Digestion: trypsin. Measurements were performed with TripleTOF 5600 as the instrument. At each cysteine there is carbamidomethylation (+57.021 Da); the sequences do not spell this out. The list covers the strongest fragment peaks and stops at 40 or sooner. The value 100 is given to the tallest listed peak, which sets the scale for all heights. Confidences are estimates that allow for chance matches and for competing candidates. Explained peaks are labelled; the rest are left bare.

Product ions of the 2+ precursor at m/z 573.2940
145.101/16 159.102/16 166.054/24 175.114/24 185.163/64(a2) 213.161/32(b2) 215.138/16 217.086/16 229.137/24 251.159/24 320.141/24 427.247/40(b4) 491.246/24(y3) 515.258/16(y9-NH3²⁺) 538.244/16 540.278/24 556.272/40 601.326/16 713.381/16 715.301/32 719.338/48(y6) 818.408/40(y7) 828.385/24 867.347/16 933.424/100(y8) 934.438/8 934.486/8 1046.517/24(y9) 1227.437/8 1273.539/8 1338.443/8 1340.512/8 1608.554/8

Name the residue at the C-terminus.
R, that is, arginine.

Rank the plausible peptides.
1) VLDVGGNCRR (98%)

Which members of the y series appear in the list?
y3, y6, y7, y8 and y9.

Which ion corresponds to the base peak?
Peak m/z 933.424 -> y8: the last 8 residues (DVGGNCRR), charge 1+.